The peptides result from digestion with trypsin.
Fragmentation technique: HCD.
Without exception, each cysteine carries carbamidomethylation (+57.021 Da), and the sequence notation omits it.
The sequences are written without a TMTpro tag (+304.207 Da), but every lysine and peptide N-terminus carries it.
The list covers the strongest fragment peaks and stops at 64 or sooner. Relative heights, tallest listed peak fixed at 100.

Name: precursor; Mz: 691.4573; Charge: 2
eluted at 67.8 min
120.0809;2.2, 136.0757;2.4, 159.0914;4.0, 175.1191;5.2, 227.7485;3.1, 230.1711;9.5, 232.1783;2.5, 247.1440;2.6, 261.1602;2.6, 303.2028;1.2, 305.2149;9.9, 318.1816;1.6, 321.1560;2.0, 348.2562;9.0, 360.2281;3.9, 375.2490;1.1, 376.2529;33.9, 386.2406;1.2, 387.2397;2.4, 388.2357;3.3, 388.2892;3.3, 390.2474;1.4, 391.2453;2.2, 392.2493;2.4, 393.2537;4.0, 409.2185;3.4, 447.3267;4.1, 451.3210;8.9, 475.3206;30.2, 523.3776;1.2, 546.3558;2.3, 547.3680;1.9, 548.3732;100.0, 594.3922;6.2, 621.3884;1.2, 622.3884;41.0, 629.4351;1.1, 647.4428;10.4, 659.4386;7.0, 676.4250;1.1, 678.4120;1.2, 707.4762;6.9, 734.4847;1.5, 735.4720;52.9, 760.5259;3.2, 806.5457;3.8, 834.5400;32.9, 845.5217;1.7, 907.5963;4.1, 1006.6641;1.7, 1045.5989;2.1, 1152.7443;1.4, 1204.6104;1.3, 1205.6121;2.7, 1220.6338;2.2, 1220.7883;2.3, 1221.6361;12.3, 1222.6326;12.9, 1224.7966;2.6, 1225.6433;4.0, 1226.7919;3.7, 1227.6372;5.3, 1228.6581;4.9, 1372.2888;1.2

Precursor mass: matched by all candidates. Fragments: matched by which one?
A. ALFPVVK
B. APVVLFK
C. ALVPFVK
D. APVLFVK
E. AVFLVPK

Select E (AVFLVPK). The matched b and y ions number 3 for A, 3 for B, 3 for C, 3 for D and 11 for E.

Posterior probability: 0.99
Matched peaks: 120.0809: imm(F), 247.1440: internal VF, 261.1602: internal FL, 305.2149: intact tag, 348.2562: a1, 360.2281: internal VFL, 376.2529: b1, 447.3267: a2, 451.3210: y1, 475.3206: b2, 548.3732: y2, 594.3922: a3, 622.3884: b3, 629.4351: y3-H2O, 647.4428: y3, 707.4762: a4, 735.4720: b4, 760.5259: y4, 806.5457: a5, 834.5400: b5, 907.5963: y5, 1006.6641: y6